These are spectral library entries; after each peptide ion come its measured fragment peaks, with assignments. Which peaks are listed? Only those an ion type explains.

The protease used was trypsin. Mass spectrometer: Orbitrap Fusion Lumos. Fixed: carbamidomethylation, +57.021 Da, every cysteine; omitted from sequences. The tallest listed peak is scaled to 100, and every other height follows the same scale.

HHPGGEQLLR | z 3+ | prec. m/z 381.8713
101.070 6 immonium Q
102.055 13 immonium E
110.071 87 immonium H
158.092 14 y1-NH3+
175.119 45 y1+
215.103 9 b4++
247.130 19 a2+
275.124 100 b2+
288.203 24 y2+
401.286 26 y3+
458.227 6 a5+
486.220 10 b5+
512.316 28 y4-NH3+
529.346 22 y4+
615.262 8 b6+
772.427 27 y7+
Assignment confidence: 0.99

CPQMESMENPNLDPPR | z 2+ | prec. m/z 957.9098
101.070 3 immonium Q
133.042 3 a1+
175.119 15 y1+
212.104 1 internal NP
226.119 7 internal PQ
230.095 2 a2+
240.080 3 b2-H2O+
255.143 2 y2-NH3+
258.091 3 b2+
272.171 2 y2+
351.213 5 y3-H2O+
352.195 5 y3-NH3+
357.158 3 internal PQM
368.140 1 b3-H2O+
369.122 8 b3-NH3+
369.224 100 y3+
386.148 21 b3+
440.214 2 internal PNLD
484.254 2 y4+
486.200 2 internal PQME
517.189 3 b4+
646.232 3 b5+
715.246 1 b6-H2O+
808.426 9 y7+
922.481 6 y8+
1051.513 6 y9+
1182.548 3 y10+
1269.582 10 y11+
1398.625 7 y12+
1529.664 3 y13+
Assignment confidence: 0.99